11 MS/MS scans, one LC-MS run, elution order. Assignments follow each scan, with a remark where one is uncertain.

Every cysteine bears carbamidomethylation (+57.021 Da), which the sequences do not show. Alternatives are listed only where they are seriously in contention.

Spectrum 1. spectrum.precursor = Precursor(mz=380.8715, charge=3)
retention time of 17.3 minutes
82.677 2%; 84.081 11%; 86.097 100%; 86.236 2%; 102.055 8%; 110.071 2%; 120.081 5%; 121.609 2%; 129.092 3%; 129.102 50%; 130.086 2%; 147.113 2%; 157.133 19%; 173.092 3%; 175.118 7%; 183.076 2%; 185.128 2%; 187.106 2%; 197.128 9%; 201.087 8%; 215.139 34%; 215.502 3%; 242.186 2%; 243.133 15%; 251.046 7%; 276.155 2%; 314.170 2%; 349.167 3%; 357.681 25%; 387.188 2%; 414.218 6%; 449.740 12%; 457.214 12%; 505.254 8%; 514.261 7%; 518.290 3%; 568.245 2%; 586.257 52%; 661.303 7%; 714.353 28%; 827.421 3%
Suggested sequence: LEALKEN(-nh3)GGAR
Reliability: leaning
Annotated peaks:
82.677 2% = ?; 84.081 11% = K-NH3 immonium; 86.097 100% = L/I immonium; 86.236 2% = ?; 102.055 8% = E immonium; 110.071 2% = ?; 120.081 5% = ?; 121.609 2% = ?; 129.092 3% = ?; 129.102 50% = ?; 130.086 2% = ?; 147.113 2% = ?; 157.133 19% = int(AL-CO); 173.092 3% = int(EA-CO); 175.118 7% = y1; 183.076 2% = int(EA-H2O); 185.128 2% = int(AL); 187.106 2% = ?; 197.128 9% = ?; 201.087 8% = int(EA); 215.139 34% = a2; 215.502 3% = ?; 242.186 2% = int(LK); 243.133 15% = b2; 251.046 7% = ?; 276.155 2% = ?; 314.170 2% = b3; 349.167 3% = y7-NH3^2; 357.681 25% = y7^2; 387.188 2% = ?; 414.218 6% = y8^2; 449.740 12% = y9^2; 457.214 12% = y5; 505.254 8% = y10-H2O^2; 514.261 7% = y10^2; 518.290 3% = ?; 568.245 2% = y6-H2O; 586.257 52% = y6; 661.303 7% = ?; 714.353 28% = y7; 827.421 3% = ?

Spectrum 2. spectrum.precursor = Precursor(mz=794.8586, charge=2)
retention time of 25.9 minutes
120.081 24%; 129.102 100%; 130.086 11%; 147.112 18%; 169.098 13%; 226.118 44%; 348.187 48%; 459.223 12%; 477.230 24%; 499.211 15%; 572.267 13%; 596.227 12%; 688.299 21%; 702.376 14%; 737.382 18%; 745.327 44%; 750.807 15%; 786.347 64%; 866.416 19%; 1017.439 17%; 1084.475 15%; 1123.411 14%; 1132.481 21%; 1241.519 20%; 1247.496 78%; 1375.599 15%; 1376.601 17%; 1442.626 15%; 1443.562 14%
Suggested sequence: VNKDDEEFIESNK, carrying a sodium ion in place of a proton (+21.982 Da) at an undetermined site
Reliability: fairly confident
Annotated peaks:
120.081 24% = F immonium; 129.102 100% = y1-H2O; 130.086 11% = y1-NH3; 147.112 18% = y1; 169.098 13% = ?; 226.118 44% = ?; 348.187 48% = y3; 459.223 12% = y4-H2O; 477.230 24% = y4; 499.211 15% = ?; 572.267 13% = b5; 596.227 12% = ?; 688.299 21% = y11^2; 702.376 14% = ?; 737.382 18% = y6; 745.327 44% = y12^2; 750.807 15% = ?; 786.347 64% = precursor-NH3^2; 866.416 19% = y7; 1017.439 17% = y8; 1084.475 15% = ?; 1123.411 14% = ?; 1132.481 21% = y9; 1241.519 20% = b10; 1247.496 78% = y10; 1375.599 15% = y11; 1376.601 17% = y11 M+1; 1442.626 15% = b12; 1443.562 14% = ?

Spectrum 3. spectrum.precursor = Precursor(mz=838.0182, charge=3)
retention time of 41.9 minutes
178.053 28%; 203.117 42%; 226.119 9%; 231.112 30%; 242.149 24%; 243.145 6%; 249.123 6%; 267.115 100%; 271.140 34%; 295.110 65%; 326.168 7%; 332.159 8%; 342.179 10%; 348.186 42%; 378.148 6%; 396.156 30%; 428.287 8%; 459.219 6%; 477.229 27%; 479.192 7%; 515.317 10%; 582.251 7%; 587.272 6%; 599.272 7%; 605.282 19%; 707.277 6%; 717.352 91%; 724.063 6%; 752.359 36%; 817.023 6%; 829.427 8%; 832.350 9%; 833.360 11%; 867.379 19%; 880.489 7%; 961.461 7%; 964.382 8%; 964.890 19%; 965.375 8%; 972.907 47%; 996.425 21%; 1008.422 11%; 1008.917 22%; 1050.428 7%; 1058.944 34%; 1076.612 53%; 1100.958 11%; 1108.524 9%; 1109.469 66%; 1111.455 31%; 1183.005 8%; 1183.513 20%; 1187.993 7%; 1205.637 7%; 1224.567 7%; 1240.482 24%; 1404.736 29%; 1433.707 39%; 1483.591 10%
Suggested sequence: M(ox)FTTAPDQVDKEDEDFQESNK and a sodium ion in place of a proton (+21.982 Da), position not fixed by the fragments
Reliability: fairly confident
Annotated peaks:
178.053 28% = ?; 203.117 42% = ?; 226.119 9% = ?; 231.112 30% = b2-CH4SO; 242.149 24% = ?; 243.145 6% = y2-H2O; 249.123 6% = int(FT); 267.115 100% = a2; 271.140 34% = ?; 295.110 65% = b2; 326.168 7% = ?; 332.159 8% = b3-CH4SO; 342.179 10% = ?; 348.186 42% = y3; 378.148 6% = b3-H2O; 396.156 30% = b3; 428.287 8% = ?; 459.219 6% = y4-H2O; 477.229 27% = y4; 479.192 7% = b4-H2O; 515.317 10% = ?; 582.251 7% = ?; 587.272 6% = y5-H2O; 599.272 7% = ?; 605.282 19% = y5; 707.277 6% = ?; 717.352 91% = ?; 724.063 6% = ?; 752.359 36% = y6; 817.023 6% = ?; 829.427 8% = ?; 832.350 9% = precursor-NH3^3; 833.360 11% = ?; 867.379 19% = y7; 880.489 7% = ?; 961.461 7% = ?; 964.382 8% = y16-NH3^2; 964.890 19% = ?; 965.375 8% = ?; 972.907 47% = y16^2; 996.425 21% = y8; 1008.422 11% = y17^2; 1008.917 22% = y17^2 M+1; 1050.428 7% = y18-NH3^2; 1058.944 34% = y18^2; 1076.612 53% = ?; 1100.958 11% = y19-NH3^2; 1108.524 9% = ?; 1109.469 66% = y19^2; 1111.455 31% = y9; 1183.005 8% = y20^2; 1183.513 20% = y20^2 M+1; 1187.993 7% = ?; 1205.637 7% = ?; 1224.567 7% = ?; 1240.482 24% = y10; 1404.736 29% = ?; 1433.707 39% = ?; 1483.591 10% = ?

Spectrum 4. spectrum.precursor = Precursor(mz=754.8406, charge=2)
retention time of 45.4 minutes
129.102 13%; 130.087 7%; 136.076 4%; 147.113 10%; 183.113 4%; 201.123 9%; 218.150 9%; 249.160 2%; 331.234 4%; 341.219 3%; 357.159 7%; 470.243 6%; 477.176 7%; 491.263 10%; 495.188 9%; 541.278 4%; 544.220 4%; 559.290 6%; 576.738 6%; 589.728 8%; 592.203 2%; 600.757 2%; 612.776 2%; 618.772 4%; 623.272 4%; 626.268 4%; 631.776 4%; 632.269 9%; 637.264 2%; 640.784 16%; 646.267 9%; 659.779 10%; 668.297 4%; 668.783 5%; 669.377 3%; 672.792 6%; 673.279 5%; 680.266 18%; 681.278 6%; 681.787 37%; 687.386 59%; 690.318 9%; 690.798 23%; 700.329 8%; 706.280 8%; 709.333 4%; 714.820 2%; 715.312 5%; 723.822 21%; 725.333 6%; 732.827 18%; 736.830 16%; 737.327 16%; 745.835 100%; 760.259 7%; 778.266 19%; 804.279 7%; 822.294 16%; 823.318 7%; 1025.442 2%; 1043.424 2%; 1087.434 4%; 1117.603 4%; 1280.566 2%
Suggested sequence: EVGPTNADPVCLAK with a calcium ion in place of two protons (+37.947 Da) (unlocalised)
Reliability: fairly confident
Annotated peaks:
129.102 13% = y1-H2O; 130.087 7% = y1-NH3; 136.076 4% = ?; 147.113 10% = y1; 183.113 4% = ?; 201.123 9% = a2; 218.150 9% = y2; 249.160 2% = ?; 331.234 4% = y3; 341.219 3% = ?; 357.159 7% = int(PVC); 470.243 6% = int(PVCL); 477.176 7% = ?; 491.263 10% = y4; 495.188 9% = ?; 541.278 4% = int(PVCLA); 544.220 4% = ?; 559.290 6% = ?; 576.738 6% = ?; 589.728 8% = ?; 592.203 2% = ?; 600.757 2% = ?; 612.776 2% = ?; 618.772 4% = ?; 623.272 4% = ?; 626.268 4% = ?; 631.776 4% = y12-H2O^2; 632.269 9% = y12-NH3^2; 637.264 2% = ?; 640.784 16% = y12^2; 646.267 9% = ?; 659.779 10% = ?; 668.297 4% = ?; 668.783 5% = ?; 669.377 3% = ?; 672.792 6% = ?; 673.279 5% = ?; 680.266 18% = ?; 681.278 6% = ?; 681.787 37% = ?; 687.386 59% = y6; 690.318 9% = y13^2; 690.798 23% = ?; 700.329 8% = ?; 706.280 8% = ?; 709.333 4% = ?; 714.820 2% = ?; 715.312 5% = ?; 723.822 21% = ?; 725.333 6% = ?; 732.827 18% = ?; 736.830 16% = ?; 737.327 16% = ?; 745.835 100% = precursor-H2O^2; 760.259 7% = ?; 778.266 19% = ?; 804.279 7% = b8-H2O; 822.294 16% = b8; 823.318 7% = ?; 1025.442 2% = y9; 1043.424 2% = ?; 1087.434 4% = ?; 1117.603 4% = ?; 1280.566 2% = y12

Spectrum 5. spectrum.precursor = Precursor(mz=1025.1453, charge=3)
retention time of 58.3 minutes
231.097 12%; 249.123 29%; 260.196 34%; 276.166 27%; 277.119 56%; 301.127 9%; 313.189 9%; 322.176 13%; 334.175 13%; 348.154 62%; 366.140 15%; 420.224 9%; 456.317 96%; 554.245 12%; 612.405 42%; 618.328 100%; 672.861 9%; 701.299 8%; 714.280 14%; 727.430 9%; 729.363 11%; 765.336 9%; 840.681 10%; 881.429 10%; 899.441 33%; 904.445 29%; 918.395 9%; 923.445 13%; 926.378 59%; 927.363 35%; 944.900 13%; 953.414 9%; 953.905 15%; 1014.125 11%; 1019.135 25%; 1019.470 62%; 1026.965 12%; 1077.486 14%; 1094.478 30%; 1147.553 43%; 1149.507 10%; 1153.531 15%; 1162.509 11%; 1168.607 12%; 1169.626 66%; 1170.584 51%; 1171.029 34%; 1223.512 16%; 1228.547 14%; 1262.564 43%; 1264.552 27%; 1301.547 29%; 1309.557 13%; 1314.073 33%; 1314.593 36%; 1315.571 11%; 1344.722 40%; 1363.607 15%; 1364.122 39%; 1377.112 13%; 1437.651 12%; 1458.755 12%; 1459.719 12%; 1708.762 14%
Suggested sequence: QALEEFQ(deam)KEVSSCHCAPCQGNGVPVLK
Reliability: doubtful
Other candidates: QALEEFQKEVSSCHCAPCQGN(deam)GVPVLK - doubtful
Localization is not certain.
Annotated peaks (best match):
231.097 12% = ?; 249.123 29% = ?; 260.196 34% = y2; 276.166 27% = ?; 277.119 56% = ?; 301.127 9% = ?; 313.189 9% = b3; 322.176 13% = ?; 334.175 13% = ?; 348.154 62% = ?; 366.140 15% = ?; 420.224 9% = ?; 456.317 96% = y4; 554.245 12% = b5-NH3; 612.405 42% = y6; 618.328 100% = ?; 672.861 9% = ?; 701.299 8% = ?; 714.280 14% = ?; 727.430 9% = ?; 729.363 11% = ?; 765.336 9% = ?; 840.681 10% = ?; 881.429 10% = ?; 899.441 33% = ?; 904.445 29% = ?; 918.395 9% = ?; 923.445 13% = ?; 926.378 59% = ?; 927.363 35% = ?; 944.900 13% = b16-NH3^2; 953.414 9% = b16^2; 953.905 15% = ?; 1014.125 11% = ?; 1019.135 25% = precursor-H2O^3; 1019.470 62% = precursor-NH3^3; 1026.965 12% = ?; 1077.486 14% = ?; 1094.478 30% = ?; 1147.553 43% = ?; 1149.507 10% = ?; 1153.531 15% = ?; 1162.509 11% = ?; 1168.607 12% = y11; 1169.626 66% = ?; 1170.584 51% = ?; 1171.029 34% = ?; 1223.512 16% = ?; 1228.547 14% = ?; 1262.564 43% = ?; 1264.552 27% = ?; 1301.547 29% = ?; 1309.557 13% = b23^2; 1314.073 33% = ?; 1314.593 36% = ?; 1315.571 11% = ?; 1344.722 40% = ?; 1363.607 15% = ?; 1364.122 39% = ?; 1377.112 13% = ?; 1437.651 12% = y25^2; 1458.755 12% = ?; 1459.719 12% = ?; 1708.762 14% = ?

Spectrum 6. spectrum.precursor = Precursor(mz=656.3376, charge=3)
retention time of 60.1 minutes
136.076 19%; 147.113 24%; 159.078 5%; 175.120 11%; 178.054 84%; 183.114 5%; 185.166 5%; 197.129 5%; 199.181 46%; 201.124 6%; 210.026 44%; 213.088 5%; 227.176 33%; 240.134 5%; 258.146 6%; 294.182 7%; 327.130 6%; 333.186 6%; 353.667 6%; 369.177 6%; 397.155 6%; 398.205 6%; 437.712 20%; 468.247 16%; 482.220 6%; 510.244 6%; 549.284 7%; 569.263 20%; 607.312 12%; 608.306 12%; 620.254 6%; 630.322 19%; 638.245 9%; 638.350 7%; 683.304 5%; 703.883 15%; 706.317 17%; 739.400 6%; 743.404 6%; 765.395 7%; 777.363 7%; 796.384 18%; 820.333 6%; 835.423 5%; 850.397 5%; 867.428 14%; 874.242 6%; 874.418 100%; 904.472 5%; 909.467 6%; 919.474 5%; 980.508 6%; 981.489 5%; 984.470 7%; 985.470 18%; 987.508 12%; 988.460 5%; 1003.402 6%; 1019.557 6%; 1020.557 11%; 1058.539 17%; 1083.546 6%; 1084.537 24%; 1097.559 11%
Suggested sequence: IPDNVDAALALPAHSYSGR
Reliability: fairly confident
Annotated peaks:
136.076 19% = Y immonium; 147.113 24% = ?; 159.078 5% = ?; 175.120 11% = y1; 178.054 84% = ?; 183.114 5% = ?; 185.166 5% = ?; 197.129 5% = ?; 199.181 46% = ?; 201.124 6% = ?; 210.026 44% = ?; 213.088 5% = ?; 227.176 33% = ?; 240.134 5% = ?; 258.146 6% = ?; 294.182 7% = ?; 327.130 6% = int(PDN); 333.186 6% = ?; 353.667 6% = y6^2; 369.177 6% = ?; 397.155 6% = ?; 398.205 6% = ?; 437.712 20% = y8^2; 468.247 16% = ?; 482.220 6% = ?; 510.244 6% = ?; 549.284 7% = ?; 569.263 20% = y5; 607.312 12% = ?; 608.306 12% = ?; 620.254 6% = ?; 630.322 19% = ?; 638.245 9% = ?; 638.350 7% = ?; 683.304 5% = ?; 703.883 15% = ?; 706.317 17% = ?; 739.400 6% = ?; 743.404 6% = ?; 765.395 7% = ?; 777.363 7% = y7; 796.384 18% = b8; 820.333 6% = ?; 835.423 5% = ?; 850.397 5% = ?; 867.428 14% = ?; 874.242 6% = ?; 874.418 100% = y8; 904.472 5% = ?; 909.467 6% = b9; 919.474 5% = ?; 980.508 6% = b10; 981.489 5% = ?; 984.470 7% = ?; 985.470 18% = ?; 987.508 12% = y9; 988.460 5% = ?; 1003.402 6% = ?; 1019.557 6% = ?; 1020.557 11% = ?; 1058.539 17% = y10; 1083.546 6% = ?; 1084.537 24% = ?; 1097.559 11% = ?

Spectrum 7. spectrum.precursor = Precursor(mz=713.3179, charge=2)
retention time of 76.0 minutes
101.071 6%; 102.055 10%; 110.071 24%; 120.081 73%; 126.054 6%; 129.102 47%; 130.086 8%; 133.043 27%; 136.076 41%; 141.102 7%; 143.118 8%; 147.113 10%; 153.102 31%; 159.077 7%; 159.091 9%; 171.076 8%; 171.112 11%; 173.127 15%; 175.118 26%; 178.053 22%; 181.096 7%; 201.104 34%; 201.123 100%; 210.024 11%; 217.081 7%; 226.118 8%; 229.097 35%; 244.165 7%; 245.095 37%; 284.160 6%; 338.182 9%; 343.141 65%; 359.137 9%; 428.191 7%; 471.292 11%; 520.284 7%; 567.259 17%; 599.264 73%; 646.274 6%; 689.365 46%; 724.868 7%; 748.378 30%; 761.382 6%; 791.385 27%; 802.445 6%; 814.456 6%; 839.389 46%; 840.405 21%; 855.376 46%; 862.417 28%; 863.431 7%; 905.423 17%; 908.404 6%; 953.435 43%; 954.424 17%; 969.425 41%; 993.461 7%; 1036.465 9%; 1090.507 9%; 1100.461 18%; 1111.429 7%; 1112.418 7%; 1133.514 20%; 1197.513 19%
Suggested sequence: DIPMNPM(ox)CIYR
Reliability: leaning
Annotated peaks:
101.071 6% = ?; 102.055 10% = ?; 110.071 24% = ?; 120.081 73% = ?; 126.054 6% = ?; 129.102 47% = ?; 130.086 8% = ?; 133.043 27% = C(cam) immonium; 136.076 41% = Y immonium; 141.102 7% = ?; 143.118 8% = ?; 147.113 10% = ?; 153.102 31% = ?; 159.077 7% = ?; 159.091 9% = ?; 171.076 8% = ?; 171.112 11% = ?; 173.127 15% = ?; 175.118 26% = y1; 178.053 22% = ?; 181.096 7% = ?; 201.104 34% = ?; 201.123 100% = a2; 210.024 11% = ?; 217.081 7% = ?; 226.118 8% = ?; 229.097 35% = ?; 244.165 7% = ?; 245.095 37% = ?; 284.160 6% = ?; 338.182 9% = y2; 343.141 65% = int(PMN); 359.137 9% = int(NPM(ox)); 428.191 7% = y6^2; 471.292 11% = ?; 520.284 7% = ?; 567.259 17% = y9-CH4SO^2; 599.264 73% = y9^2; 646.274 6% = ?; 689.365 46% = ?; 724.868 7% = ?; 748.378 30% = ?; 761.382 6% = ?; 791.385 27% = y6-CH4SO; 802.445 6% = ?; 814.456 6% = ?; 839.389 46% = ?; 840.405 21% = ?; 855.376 46% = y6; 862.417 28% = ?; 863.431 7% = ?; 905.423 17% = y7-CH4SO; 908.404 6% = ?; 953.435 43% = ?; 954.424 17% = ?; 969.425 41% = y7; 993.461 7% = ?; 1036.465 9% = y8-CH4SO; 1090.507 9% = ?; 1100.461 18% = y8; 1111.429 7% = ?; 1112.418 7% = ?; 1133.514 20% = y9-CH4SO; 1197.513 19% = y9

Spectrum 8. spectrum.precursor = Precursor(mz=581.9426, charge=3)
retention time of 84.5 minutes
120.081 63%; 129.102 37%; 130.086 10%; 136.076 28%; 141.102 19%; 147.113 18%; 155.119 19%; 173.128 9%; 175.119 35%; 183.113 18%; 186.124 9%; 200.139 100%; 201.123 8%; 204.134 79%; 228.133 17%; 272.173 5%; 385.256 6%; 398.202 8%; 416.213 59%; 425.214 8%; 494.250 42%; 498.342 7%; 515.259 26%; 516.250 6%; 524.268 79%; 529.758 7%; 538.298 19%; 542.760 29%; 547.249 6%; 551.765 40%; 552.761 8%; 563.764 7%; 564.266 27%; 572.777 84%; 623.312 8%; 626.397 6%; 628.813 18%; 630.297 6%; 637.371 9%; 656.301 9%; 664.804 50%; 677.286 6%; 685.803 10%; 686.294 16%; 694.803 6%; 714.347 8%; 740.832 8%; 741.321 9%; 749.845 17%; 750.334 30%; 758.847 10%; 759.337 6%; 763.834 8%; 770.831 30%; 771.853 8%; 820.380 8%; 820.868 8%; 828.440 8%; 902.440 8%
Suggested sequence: NIQEYLSILTDPDGK + a calcium ion in place of two protons (+37.947 Da) (site open)
Reliability: tentative
Annotated peaks:
120.081 63% = ?; 129.102 37% = y1-H2O; 130.086 10% = y1-NH3; 136.076 28% = Y immonium; 141.102 19% = ?; 147.113 18% = y1; 155.119 19% = ?; 173.128 9% = ?; 175.119 35% = ?; 183.113 18% = ?; 186.124 9% = y2-H2O; 200.139 100% = a2; 201.123 8% = ?; 204.134 79% = y2; 228.133 17% = b2; 272.173 5% = ?; 385.256 6% = ?; 398.202 8% = y4-H2O; 416.213 59% = y4; 425.214 8% = ?; 494.250 42% = ?; 498.342 7% = ?; 515.259 26% = ?; 516.250 6% = ?; 524.268 79% = ?; 529.758 7% = ?; 538.298 19% = ?; 542.760 29% = ?; 547.249 6% = ?; 551.765 40% = ?; 552.761 8% = ?; 563.764 7% = ?; 564.266 27% = ?; 572.777 84% = ?; 623.312 8% = ?; 626.397 6% = ?; 628.813 18% = ?; 630.297 6% = y11^2; 637.371 9% = ?; 656.301 9% = ?; 664.804 50% = ?; 677.286 6% = ?; 685.803 10% = y12-H2O^2; 686.294 16% = y12-NH3^2; 694.803 6% = y12^2; 714.347 8% = ?; 740.832 8% = ?; 741.321 9% = ?; 749.845 17% = y13-H2O^2; 750.334 30% = y13-NH3^2; 758.847 10% = y13^2; 759.337 6% = ?; 763.834 8% = ?; 770.831 30% = ?; 771.853 8% = ?; 820.380 8% = ?; 820.868 8% = ?; 828.440 8% = ?; 902.440 8% = ?

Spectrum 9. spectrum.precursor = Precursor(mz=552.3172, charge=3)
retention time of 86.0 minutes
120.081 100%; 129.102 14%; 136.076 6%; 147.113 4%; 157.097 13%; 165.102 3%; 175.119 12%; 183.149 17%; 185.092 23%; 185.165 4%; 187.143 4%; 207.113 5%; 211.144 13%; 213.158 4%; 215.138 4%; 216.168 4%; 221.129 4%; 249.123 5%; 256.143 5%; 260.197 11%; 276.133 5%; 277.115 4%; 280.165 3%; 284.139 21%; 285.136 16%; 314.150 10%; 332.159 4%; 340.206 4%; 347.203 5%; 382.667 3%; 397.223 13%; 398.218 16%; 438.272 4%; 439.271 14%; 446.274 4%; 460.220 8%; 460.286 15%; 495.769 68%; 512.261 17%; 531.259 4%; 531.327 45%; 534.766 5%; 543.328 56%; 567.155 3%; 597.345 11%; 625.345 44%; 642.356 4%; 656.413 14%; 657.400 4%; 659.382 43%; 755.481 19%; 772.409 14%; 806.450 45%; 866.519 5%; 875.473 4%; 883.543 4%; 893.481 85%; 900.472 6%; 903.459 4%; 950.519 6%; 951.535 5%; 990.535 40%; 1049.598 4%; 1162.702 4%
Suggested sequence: FHINLFQVLPWLK
Reliability: confident
Annotated peaks:
120.081 100% = F immonium; 129.102 14% = y1-H2O; 136.076 6% = ?; 147.113 4% = y1; 157.097 13% = ?; 165.102 3% = ?; 175.119 12% = ?; 183.149 17% = ?; 185.092 23% = ?; 185.165 4% = ?; 187.143 4% = ?; 207.113 5% = ?; 211.144 13% = ?; 213.158 4% = ?; 215.138 4% = ?; 216.168 4% = ?; 221.129 4% = ?; 249.123 5% = ?; 256.143 5% = ?; 260.197 11% = y2; 276.133 5% = ?; 277.115 4% = ?; 280.165 3% = ?; 284.139 21% = ?; 285.136 16% = b2; 314.150 10% = ?; 332.159 4% = ?; 340.206 4% = ?; 347.203 5% = ?; 382.667 3% = ?; 397.223 13% = int(LPW); 398.218 16% = b3; 438.272 4% = int(QVLP); 439.271 14% = ?; 446.274 4% = y3; 460.220 8% = ?; 460.286 15% = ?; 495.769 68% = ?; 512.261 17% = b4; 531.259 4% = ?; 531.327 45% = ?; 534.766 5% = ?; 543.328 56% = y4; 567.155 3% = ?; 597.345 11% = ?; 625.345 44% = b5; 642.356 4% = ?; 656.413 14% = y5; 657.400 4% = ?; 659.382 43% = ?; 755.481 19% = y6; 772.409 14% = b6; 806.450 45% = ?; 866.519 5% = y7-NH3; 875.473 4% = ?; 883.543 4% = y7; 893.481 85% = ?; 900.472 6% = b7; 903.459 4% = ?; 950.519 6% = ?; 951.535 5% = ?; 990.535 40% = ?; 1049.598 4% = ?; 1162.702 4% = ?

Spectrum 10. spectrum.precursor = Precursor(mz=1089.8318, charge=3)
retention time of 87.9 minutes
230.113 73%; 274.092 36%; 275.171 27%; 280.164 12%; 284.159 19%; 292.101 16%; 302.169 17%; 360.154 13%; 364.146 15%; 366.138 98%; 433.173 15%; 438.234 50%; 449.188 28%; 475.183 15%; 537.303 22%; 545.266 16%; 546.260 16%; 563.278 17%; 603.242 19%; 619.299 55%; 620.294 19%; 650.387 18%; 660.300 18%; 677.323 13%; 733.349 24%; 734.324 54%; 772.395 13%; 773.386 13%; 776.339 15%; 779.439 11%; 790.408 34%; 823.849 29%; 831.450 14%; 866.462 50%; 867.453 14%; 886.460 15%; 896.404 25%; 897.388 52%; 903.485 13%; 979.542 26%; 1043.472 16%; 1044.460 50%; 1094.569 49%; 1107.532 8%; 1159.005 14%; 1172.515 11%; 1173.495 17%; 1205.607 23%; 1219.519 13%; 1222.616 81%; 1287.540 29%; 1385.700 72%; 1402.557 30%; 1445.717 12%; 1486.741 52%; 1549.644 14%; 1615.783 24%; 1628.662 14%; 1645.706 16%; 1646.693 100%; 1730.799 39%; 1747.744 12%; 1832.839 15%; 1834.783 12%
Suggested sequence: TAGYGINILGM(ox)DPLSTPFDNEFYN(deam)GLCNR isolated at M+1
Reliability: fairly confident
Annotated peaks:
230.113 73% = b3; 274.092 36% = ?; 275.171 27% = ?; 280.164 12% = ?; 284.159 19% = int(LST-H2O); 292.101 16% = ?; 302.169 17% = int(LST); 360.154 13% = int(PFD); 364.146 15% = ?; 366.138 98% = ?; 433.173 15% = int(LGM(ox)D); 438.234 50% = ?; 449.188 28% = y3; 475.183 15% = ?; 537.303 22% = ?; 545.266 16% = b6-H2O; 546.260 16% = ?; 563.278 17% = b6; 603.242 19% = int(PFDNE); 619.299 55% = y5; 620.294 19% = ?; 650.387 18% = ?; 660.300 18% = b7-NH3; 677.323 13% = b7; 733.349 24% = ?; 734.324 54% = y6; 772.395 13% = b8-H2O; 773.386 13% = b8-NH3; 776.339 15% = ?; 779.439 11% = ?; 790.408 34% = b8; 823.849 29% = y13^2; 831.450 14% = ?; 866.462 50% = ?; 867.453 14% = ?; 886.460 15% = b9-NH3; 896.404 25% = ?; 897.388 52% = y7; 903.485 13% = b9; 979.542 26% = ?; 1043.472 16% = ?; 1044.460 50% = y8; 1094.569 49% = ?; 1107.532 8% = b11; 1159.005 14% = ?; 1172.515 11% = ?; 1173.495 17% = y9; 1205.607 23% = ?; 1219.519 13% = ?; 1222.616 81% = ?; 1287.540 29% = y10; 1385.700 72% = ?; 1402.557 30% = y11; 1445.717 12% = ?; 1486.741 52% = ?; 1549.644 14% = y12; 1615.783 24% = ?; 1628.662 14% = y13-H2O; 1645.706 16% = ?; 1646.693 100% = y13; 1730.799 39% = ?; 1747.744 12% = y14; 1832.839 15% = ?; 1834.783 12% = y15

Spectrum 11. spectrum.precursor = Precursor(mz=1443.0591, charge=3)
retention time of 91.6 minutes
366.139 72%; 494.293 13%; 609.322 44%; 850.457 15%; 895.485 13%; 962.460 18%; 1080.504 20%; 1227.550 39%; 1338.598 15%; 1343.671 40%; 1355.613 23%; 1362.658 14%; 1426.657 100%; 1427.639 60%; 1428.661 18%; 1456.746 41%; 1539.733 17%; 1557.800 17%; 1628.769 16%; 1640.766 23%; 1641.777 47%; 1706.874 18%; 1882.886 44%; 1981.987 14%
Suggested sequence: FDPAKLDQIESVITATSAN(deam)TQLVLETLAQM(ox)DDLQDFLSK isolated at M+1
Reliability: leaning
Other candidates: FDPAKLDQIESVITATSANTQ(deam)LVLETLAQM(ox)DDLQDFLSK isolated at M+1 - doubtful
Annotated peaks (best match):
366.139 72% = ?; 494.293 13% = y4; 609.322 44% = y5; 850.457 15% = y7; 895.485 13% = ?; 962.460 18% = ?; 1080.504 20% = y9; 1227.550 39% = y10; 1338.598 15% = y11-NH3; 1343.671 40% = b12; 1355.613 23% = y11; 1362.658 14% = ?; 1426.657 100% = y12; 1427.639 60% = ?; 1428.661 18% = ?; 1456.746 41% = b13; 1539.733 17% = y13; 1557.800 17% = b14; 1628.769 16% = ?; 1640.766 23% = y14; 1641.777 47% = y14 M+1; 1706.874 18% = ?; 1882.886 44% = y16; 1981.987 14% = y17

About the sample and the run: Derived from Homo sapiens. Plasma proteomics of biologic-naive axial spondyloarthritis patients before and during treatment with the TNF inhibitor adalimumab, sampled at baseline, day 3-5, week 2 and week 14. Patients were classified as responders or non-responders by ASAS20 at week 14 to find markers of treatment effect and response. Plasma depleted of six abundant proteins (Hu6 affinity cartridge), short SDS-PAGE migration, single band excised, trypsin digestion, label-free LC-MS/MS on Q Exactive HF. Experimental condition: material: depleted plasma; treatment: adalimumab; clinical group: axial spondyloarthritis, non-responder. Digestion: trypsin. Recorded on Q Exactive HF.